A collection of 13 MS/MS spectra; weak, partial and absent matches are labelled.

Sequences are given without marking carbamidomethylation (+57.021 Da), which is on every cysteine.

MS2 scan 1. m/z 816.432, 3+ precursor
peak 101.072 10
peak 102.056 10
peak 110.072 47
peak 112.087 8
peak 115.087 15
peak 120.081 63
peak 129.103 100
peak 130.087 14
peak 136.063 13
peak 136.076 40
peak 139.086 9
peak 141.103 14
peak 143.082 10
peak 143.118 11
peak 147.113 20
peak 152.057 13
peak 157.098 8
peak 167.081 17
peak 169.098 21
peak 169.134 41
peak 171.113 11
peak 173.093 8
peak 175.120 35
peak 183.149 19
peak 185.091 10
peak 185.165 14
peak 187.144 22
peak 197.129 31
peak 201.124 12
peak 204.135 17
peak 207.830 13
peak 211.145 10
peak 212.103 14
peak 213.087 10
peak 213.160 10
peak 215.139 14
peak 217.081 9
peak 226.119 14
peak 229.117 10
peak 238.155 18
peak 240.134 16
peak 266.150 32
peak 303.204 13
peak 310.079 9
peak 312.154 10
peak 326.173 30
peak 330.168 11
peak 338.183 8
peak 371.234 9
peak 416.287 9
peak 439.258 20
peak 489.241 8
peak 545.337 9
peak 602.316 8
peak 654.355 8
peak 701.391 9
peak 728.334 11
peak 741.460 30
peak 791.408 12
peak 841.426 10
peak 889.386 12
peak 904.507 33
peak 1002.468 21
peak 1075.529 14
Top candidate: TLT(ph)AVHDAILTDLVYPVEIVGK
P(correct): 65%
Alternative assignments: T(ph)LTAVHDAILTDLVYPVEIVGK [20%]
The fragments leave the site open.
Ion assignments for the first candidate: y1-H2O 129.10; immonium H 110.07; immonium Y 136.08; y8 904.51; b2-H2O 197.13; int. PVE 326.17; y7 741.46; a2 187.14; b9 1002.47; y1 147.11; int. PVEI 439.26; y2 204.14; b2 215.14; y1-NH3 130.09; y3 303.20; b8 889.39; b8-H3PO4 791.41; int. LTD 330.17; int. LTD-H2O 312.15; immonium E 102.06; y4 416.29; y5 545.34; y7^2 371.23

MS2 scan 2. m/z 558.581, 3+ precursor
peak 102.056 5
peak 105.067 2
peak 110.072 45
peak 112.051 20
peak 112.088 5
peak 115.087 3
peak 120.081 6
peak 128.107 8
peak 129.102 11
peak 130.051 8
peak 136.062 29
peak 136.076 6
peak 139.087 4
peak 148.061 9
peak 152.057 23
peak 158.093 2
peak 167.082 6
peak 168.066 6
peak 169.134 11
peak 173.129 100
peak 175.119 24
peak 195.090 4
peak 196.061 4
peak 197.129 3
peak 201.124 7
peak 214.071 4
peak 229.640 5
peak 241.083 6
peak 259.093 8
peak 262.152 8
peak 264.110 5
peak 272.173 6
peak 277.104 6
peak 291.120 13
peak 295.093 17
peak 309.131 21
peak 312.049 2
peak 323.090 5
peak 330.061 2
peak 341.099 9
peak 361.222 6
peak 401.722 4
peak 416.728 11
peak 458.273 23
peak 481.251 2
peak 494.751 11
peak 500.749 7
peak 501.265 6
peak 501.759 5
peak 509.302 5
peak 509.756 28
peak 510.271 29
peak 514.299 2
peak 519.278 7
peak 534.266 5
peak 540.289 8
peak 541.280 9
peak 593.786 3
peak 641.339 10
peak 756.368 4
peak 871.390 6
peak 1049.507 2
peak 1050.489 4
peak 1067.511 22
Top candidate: SINGHPVDDNS(ph)PVSR
P(correct): 99%
Alternative assignments: none
Modified residues: phosphorylation on S11; Formula: C65H105N22O28P; Matched intensity: 43%
Ion assignments: a2 173.13; immonium H 110.07; y1 175.12; y4 458.27; y10-H3PO4 1067.51; int. NGH 309.13; y6-H3PO4 641.34; y2 262.15; b2 201.12; y8-H3PO4 871.39; y3 361.22; y4^2 229.64; immonium R-NH3 112.09; y10-H3PO4^2 534.27; y7-H3PO4 756.37; y1-NH3 158.09

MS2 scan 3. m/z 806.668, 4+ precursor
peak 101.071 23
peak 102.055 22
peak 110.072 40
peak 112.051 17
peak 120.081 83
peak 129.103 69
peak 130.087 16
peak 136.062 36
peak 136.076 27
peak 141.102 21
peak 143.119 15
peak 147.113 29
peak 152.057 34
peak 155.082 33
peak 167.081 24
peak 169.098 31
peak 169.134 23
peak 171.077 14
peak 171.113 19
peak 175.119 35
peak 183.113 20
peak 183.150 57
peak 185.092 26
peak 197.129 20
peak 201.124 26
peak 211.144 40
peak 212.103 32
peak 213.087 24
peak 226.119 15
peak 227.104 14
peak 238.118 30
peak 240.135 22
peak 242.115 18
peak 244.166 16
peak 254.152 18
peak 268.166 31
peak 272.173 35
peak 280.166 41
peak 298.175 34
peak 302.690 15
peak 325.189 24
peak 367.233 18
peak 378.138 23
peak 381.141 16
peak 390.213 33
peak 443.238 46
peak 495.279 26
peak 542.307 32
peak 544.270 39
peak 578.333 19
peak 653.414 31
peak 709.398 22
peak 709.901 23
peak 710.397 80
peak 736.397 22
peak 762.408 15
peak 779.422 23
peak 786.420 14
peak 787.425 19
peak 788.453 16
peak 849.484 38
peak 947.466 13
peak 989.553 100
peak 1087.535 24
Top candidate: VAT(ph)PNISALPLSPGSPGIVTAIPLS(ph)PAVGNPR
P(correct): 85%
Alternative assignments: none
Modified residues: phosphorylation on T3 and phosphorylation on S25; Formula: C138H233N37O47P2; Matched intensity: 42%
Ion assignments: y10-H3PO4 989.55; y7 710.40; y4 443.24; int. PLS-H2O 280.17; y10^2 544.27; b9-H3PO4 849.48; y1 175.12; y2 272.17; int. PLS 298.18; y8-H3PO4^2 390.21; y5 542.31; int. PGI 268.17; y10-H3PO4^2 495.28; y10 1087.54; int. PNI 325.19; y8-H3PO4 779.42; y14^2 736.40; b2 171.11; b6-H3PO4 578.33; int. SPG 242.12; b3-H3PO4 254.15; int. PGIV 367.23; a2 143.12; b9 947.47

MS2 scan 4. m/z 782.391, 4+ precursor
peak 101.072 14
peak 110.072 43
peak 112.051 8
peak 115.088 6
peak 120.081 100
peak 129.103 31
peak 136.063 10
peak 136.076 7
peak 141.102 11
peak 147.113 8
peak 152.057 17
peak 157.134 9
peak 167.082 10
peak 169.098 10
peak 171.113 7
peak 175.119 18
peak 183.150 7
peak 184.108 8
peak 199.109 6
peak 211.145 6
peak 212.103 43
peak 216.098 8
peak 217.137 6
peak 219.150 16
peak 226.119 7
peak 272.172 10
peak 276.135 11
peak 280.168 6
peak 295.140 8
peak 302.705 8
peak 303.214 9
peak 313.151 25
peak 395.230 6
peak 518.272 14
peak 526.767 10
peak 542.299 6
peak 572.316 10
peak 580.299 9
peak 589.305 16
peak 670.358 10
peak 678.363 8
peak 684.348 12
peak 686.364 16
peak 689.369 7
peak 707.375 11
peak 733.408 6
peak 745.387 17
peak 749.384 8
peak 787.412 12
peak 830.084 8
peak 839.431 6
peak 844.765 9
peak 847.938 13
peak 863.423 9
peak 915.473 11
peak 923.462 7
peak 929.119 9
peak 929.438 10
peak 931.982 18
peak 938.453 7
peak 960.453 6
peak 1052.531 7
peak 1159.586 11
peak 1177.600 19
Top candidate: LAPNTPPSLFQPAPSHIT(ph)PPHTPTEDRK
P(correct): 35%
Alternative assignments: LAPNTPPSLFQPAPS(ph)HITPPHTPTEDRK [20%]
The fragments leave the site open.
Ion assignments for the first candidate: immonium F 120.08; immonium H 110.07; y1-H2O 129.10; int. PNT 313.15; y10 1177.60; y17-H3PO4^2 931.98; y6 745.39; y10^2 589.31; immonium Q 101.07; y15-H3PO4^2 847.94; y10-H2O 1159.59; int. PPSLFQ 670.36; y10-H2O^2 580.30; a2 157.13; y2 303.21; y1 147.11; int. PNT-H2O 295.14; int. PPSL 395.23; int. PPSLF 542.30

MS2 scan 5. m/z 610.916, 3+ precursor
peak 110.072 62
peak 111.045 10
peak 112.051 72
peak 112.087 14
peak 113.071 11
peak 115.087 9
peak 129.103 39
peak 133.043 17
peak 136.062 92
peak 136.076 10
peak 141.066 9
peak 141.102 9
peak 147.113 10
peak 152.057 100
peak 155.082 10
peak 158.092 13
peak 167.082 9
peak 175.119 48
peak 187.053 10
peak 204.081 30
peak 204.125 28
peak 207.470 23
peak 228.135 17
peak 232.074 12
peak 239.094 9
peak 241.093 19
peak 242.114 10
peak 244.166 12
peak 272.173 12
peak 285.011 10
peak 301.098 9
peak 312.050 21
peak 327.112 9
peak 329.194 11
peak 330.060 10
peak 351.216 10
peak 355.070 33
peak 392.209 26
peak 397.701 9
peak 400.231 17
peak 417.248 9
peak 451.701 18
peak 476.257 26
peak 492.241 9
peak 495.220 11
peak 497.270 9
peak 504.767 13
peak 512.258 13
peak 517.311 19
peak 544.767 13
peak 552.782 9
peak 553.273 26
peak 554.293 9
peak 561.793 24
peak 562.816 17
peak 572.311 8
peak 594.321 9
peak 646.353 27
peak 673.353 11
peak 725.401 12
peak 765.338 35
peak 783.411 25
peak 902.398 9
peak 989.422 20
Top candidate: CAS(ph)ATSAISHGSESTER
P(correct): 45%
Alternative assignments: CASATS(ph)AISHGSESTER [25%]; CASAT(ph)SAISHGSESTER [20%]
The fragments leave the site open.
Ion assignments for the first candidate: immonium H 110.07; y1 175.12; y7 765.34; a2 204.08; y9 989.42; y8^2 451.70; a1 133.04; immonium R-NH3 112.09; y1-NH3 158.09; b2 232.07; y9^2 495.22; b3-H3PO4 301.10; y4 492.24; y8 902.40

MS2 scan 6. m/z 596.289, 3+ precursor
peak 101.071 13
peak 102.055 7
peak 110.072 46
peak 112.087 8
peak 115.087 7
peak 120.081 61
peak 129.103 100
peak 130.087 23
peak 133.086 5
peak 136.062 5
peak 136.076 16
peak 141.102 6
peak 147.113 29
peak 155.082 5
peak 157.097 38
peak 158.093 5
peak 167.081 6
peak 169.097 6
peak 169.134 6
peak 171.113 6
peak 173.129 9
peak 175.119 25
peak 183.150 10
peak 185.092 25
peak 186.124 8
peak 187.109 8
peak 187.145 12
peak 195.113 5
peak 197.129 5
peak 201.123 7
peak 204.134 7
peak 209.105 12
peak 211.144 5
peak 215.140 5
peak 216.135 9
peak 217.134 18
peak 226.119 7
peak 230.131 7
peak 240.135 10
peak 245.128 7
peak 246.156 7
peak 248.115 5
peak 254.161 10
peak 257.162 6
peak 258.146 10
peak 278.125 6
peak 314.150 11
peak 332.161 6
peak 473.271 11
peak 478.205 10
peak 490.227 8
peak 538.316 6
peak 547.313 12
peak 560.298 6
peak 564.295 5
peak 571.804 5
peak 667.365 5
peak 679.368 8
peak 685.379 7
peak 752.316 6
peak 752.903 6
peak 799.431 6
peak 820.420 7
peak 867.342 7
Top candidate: SPFSKPRS(ph)PYSPTQK
P(correct): 90%
Alternative assignments: none
Modified residues: phosphorylation on S8; Formula: C77H120N21O26P; Matched intensity: 51%
Ion assignments: y1-H2O 129.10; immonium F 120.08; a2 157.10; y1 147.11; b2 185.09; y1-NH3 130.09; immonium Y 136.08; immonium Q 101.07; y4 473.27; b3-H2O 314.15; y2-NH3 258.15; y12-H3PO4^2 679.37; immonium R-NH3 112.09; y7 820.42; b3 332.16; y13-H3PO4^2 752.90; b2-H2O 167.08; y5 560.30; y2-H2O 257.16; y10-H3PO4^2 571.80

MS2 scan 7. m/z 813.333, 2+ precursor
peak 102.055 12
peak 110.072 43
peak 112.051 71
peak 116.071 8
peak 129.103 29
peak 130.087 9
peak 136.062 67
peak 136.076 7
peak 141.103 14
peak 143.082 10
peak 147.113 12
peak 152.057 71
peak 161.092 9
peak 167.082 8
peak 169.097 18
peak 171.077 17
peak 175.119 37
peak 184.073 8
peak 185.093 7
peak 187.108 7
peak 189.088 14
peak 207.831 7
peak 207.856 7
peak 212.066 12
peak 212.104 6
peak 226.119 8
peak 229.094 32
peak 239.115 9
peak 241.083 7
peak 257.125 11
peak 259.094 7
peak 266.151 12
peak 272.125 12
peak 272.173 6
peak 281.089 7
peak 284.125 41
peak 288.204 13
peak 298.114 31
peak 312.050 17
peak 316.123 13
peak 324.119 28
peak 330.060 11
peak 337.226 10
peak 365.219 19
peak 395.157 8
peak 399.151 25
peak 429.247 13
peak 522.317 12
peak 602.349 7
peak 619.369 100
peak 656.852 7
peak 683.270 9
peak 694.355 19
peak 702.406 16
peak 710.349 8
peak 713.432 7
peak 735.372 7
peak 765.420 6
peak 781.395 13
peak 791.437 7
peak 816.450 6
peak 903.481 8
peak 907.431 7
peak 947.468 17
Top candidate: (pyro)-QDPADDSNT(ph)PPHLR
P(correct): 99%
Alternative assignments: none
Modified residues: cyclisation to pyroglutamate on the N-terminus and phosphorylation on T9; Formula: C64H97N20O28P; Matched intensity: 31%
Ion assignments: y5 619.37; immonium H 110.07; int. DPA 284.13; y1 175.12; b3 324.12; int. DPAD 399.15; y6-H3PO4 702.41; y2 288.20; y4 522.32; y8-H3PO4 903.48; b4 395.16; y5-NH3 602.35; y7-H3PO4 816.45

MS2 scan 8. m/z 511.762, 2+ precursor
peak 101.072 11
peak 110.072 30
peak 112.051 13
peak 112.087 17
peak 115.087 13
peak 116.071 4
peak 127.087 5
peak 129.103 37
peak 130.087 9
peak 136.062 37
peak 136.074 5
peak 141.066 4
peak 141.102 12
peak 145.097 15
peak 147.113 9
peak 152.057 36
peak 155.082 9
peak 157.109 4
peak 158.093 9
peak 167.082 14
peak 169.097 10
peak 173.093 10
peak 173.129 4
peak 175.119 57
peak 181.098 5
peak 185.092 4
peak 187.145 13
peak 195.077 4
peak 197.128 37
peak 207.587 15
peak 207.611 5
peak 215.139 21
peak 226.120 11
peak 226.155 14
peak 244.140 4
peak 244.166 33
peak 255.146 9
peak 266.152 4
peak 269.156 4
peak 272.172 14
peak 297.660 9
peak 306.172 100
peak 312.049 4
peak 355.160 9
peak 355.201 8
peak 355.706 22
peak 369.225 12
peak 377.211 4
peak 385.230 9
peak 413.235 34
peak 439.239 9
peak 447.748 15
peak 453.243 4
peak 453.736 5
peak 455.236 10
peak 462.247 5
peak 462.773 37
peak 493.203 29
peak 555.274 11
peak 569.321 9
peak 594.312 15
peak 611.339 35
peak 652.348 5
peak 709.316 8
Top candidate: QPAWNPGPR
P(correct): 90%
Alternative assignments: none
Modified residues: none; Formula: C46H67N15O12; Matched intensity: 14%
Ion assignments: y1 175.12; immonium R-NH3 112.09; y2 272.17; b2 226.12; a1 101.07; y1-NH3 158.09; y2-NH3 255.15; y1-H2O 157.11; a3 269.16

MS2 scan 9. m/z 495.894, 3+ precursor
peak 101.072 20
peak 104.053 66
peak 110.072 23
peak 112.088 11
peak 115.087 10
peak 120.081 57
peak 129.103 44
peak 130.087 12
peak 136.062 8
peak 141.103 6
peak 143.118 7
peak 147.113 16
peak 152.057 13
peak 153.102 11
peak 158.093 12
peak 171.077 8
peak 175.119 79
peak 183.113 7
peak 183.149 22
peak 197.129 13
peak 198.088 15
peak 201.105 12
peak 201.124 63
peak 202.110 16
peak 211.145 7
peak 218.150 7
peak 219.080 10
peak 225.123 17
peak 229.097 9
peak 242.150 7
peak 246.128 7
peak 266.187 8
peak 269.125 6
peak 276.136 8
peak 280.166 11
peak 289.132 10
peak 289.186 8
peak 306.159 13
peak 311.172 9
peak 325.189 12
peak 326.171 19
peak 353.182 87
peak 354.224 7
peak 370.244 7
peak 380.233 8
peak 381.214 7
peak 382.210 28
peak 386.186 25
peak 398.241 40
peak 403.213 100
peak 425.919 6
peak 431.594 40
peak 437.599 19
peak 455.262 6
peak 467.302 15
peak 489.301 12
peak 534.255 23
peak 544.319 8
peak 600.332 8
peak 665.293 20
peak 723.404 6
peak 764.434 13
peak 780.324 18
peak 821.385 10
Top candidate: KSS(ph)LPIDMMPMR
P(correct): 70%
Alternative assignments: KS(ph)SLPIDMMPMR [25%]
The fragments leave the site open.
Ion assignments for the first candidate: y3 403.21; y1 175.12; immonium M 104.05; b4-H3PO4 398.24; y3-NH3 386.19; y4 534.26; y5 665.29; int. PID 326.17; y6 780.32; y3^2 202.11; y2 306.16; y1-NH3 158.09; immonium R-NH3 112.09; b7 821.39; y2-NH3 289.13; b7-H3PO4 723.40

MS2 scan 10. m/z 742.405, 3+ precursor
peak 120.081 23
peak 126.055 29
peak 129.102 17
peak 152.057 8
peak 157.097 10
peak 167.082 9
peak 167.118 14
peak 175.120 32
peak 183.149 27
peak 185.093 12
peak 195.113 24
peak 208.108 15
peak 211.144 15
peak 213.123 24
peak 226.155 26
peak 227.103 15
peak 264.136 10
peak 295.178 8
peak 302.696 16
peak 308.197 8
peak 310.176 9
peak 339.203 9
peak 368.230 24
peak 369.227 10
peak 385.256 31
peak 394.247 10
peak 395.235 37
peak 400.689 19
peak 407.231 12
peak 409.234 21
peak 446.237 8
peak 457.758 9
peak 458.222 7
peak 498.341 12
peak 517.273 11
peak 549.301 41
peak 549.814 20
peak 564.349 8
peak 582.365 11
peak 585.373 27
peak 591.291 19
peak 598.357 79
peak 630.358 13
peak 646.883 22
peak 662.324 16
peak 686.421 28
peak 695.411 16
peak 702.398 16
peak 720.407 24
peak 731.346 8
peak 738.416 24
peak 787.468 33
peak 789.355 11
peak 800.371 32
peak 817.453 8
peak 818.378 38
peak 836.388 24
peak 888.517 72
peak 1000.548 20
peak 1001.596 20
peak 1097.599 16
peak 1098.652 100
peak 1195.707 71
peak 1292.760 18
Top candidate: KPS(ph)VVASSPPPPITTTSIPIR
P(correct): 98%
Alternative assignments: none
Modified residues: phosphorylation on S3; Formula: C97H166N25O32P; Matched intensity: 63%
Ion assignments: y10 1098.65; y11^2 598.36; y8 888.52; y11 1195.71; b8-H2O 818.38; y7 787.47; y1 175.12; y3 385.26; y6 686.42; int. PI-CO 183.15; y5 585.37; b2 226.16; b8-H3PO4 738.42; b8 836.39; int. PP 195.11; y3-NH3 368.23; y12^2 646.88; y9 1001.60; b5 591.29; y12 1292.76; b6 662.32; y13^2 695.41; int. PI 211.14; int. PP-CO 167.12; y4 498.34; int. SP 185.09; b4-H3PO4 394.25; int. SP-CO 157.10; int. SP-H2O 167.08; b7-H2O 731.35; b6-H3PO4 564.35; b3-H3PO4 295.18; int. PPI 308.20; b9-H2O^2 458.22

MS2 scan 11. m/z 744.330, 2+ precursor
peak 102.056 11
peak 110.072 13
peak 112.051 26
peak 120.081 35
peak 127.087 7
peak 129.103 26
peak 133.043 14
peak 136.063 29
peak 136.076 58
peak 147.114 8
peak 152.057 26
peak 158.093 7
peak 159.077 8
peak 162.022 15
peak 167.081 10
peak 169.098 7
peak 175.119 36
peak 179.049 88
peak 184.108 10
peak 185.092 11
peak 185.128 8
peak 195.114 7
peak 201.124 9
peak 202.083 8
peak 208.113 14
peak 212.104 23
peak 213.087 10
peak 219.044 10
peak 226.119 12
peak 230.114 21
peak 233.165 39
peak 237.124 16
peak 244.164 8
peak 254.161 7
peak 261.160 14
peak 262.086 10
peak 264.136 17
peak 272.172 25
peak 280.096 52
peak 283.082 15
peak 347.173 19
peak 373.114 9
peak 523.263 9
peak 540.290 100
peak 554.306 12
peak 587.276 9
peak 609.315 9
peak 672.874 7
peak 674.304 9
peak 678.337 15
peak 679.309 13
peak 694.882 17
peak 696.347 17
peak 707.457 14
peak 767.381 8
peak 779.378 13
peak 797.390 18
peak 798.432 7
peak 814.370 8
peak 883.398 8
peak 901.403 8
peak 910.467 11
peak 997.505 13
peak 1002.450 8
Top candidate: AGTYSLTSS(ph)PPNGR
P(correct): 85%
Alternative assignments: AGTYSLTS(ph)SPPNGR [10%]
The fragments leave the site open.
Modified residues: phosphorylation on S9; Formula: C59H95N18O25P; Matched intensity: 28%
Ion assignments for the first candidate: y5 540.29; immonium Y 136.08; y1 175.12; b3-H2O 212.10; b3 230.11; y8-H3PO4 797.39; y7-H3PO4 696.35; y10-H3PO4 997.51; y9-H3PO4 910.47; y6-H3PO4 609.32; y5-NH3 523.26; y1-NH3 158.09

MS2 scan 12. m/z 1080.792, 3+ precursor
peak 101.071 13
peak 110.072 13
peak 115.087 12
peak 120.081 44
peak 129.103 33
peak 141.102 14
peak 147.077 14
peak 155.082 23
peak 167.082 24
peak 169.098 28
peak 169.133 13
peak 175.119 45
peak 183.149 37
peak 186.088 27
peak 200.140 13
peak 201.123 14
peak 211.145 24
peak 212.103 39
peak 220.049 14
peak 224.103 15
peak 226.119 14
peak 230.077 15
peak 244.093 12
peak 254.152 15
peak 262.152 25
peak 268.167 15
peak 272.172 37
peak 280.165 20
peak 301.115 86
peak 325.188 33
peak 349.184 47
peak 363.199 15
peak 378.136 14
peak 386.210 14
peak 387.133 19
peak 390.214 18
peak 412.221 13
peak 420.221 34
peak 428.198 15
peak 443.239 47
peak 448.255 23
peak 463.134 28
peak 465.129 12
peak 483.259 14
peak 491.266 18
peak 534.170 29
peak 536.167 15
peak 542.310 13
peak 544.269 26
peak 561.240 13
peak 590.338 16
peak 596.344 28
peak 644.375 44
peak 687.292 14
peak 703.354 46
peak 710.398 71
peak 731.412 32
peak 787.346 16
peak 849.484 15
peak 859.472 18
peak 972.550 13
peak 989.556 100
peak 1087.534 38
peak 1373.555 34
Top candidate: S(ph)FNADRNPWNDSGVNLPDDDNNPWGTSR
P(correct): 90%
Alternative assignments: none
Modified residues: phosphorylation on S1; Formula: C133H191N42O52P; Matched intensity: 15%
Ion assignments: y6 703.35; y1 175.12; immonium F 120.08; y4 420.22; y2 262.15; b7-H3PO4 787.35; y3 363.20; y12^2 687.29

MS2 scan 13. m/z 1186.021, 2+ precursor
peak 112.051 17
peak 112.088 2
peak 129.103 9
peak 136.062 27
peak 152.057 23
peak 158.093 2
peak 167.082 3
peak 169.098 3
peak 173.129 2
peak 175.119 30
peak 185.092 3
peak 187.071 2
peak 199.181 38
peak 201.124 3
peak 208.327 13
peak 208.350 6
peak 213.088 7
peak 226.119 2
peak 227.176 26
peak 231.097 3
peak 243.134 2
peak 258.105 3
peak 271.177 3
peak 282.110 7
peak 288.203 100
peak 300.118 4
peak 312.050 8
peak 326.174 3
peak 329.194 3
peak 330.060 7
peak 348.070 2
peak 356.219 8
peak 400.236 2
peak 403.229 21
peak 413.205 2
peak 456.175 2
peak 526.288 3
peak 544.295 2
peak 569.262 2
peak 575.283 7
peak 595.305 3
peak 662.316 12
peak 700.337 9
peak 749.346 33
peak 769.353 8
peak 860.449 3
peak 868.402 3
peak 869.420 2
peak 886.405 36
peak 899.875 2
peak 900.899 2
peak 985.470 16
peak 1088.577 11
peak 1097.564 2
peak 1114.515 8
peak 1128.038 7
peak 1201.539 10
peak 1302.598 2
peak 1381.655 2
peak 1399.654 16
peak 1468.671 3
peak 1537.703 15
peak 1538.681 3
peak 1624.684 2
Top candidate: LIETSSSSS(ph)PTSEVHSSGDDLR
P(correct): 85%
Alternative assignments: LIETSSS(ph)SSPTSEVHSSGDDLR [5%]
The fragments leave the site open.
Modified residues: phosphorylation on S9; Formula: C92H152N27O44P; Matched intensity: 65%
Ion assignments for the first candidate: y2 288.20; a2 199.18; y8 886.41; y7 749.35; y1 175.12; b2 227.18; y3 403.23; y9 985.47; y13 1399.65; y6 662.32; y11 1201.54; y13^2 700.34; y10 1114.52; b3 356.22; y5 575.28; int. ET-H2O 213.09; y8-H2O 868.40; int. ET 231.10; b5-H2O 526.29; y14-H3PO4 1468.67; y2-NH3 271.18; y13-H2O 1381.66; immonium R-NH3 112.09; b5 544.30; int. IE 243.13; y12 1302.60; y1-NH3 158.09

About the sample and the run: This sample is of Neurospora crassa origin. Protease: trypsin. The data come from Q Exactive.